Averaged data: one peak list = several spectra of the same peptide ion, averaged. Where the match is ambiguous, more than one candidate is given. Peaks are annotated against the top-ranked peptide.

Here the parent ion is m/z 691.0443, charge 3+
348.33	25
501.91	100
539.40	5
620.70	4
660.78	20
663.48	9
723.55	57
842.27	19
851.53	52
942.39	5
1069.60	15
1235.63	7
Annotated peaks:
y_2 +GK(+144.10)	348.33
y_5 +VFE	723.55
y_7 +GA	851.53
y_9 +FA	1069.60
b_6^2+	501.91
Call: (+144.10)-K(+144.10)LENNDFAGAVFEGK(+144.10)
Confidence: 90%
Not ruled out: nothing close
Chemical formula: C85[13C]9H147N22[15N]3O27; Protein: Large ribosomal subunit protein uL10c (RPL10, Q9FY50)

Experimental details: Taxon: Arabidopsis thaliana. Ion dissociation was performed by CID. Fragment m/z values are accurate only to about 0.5.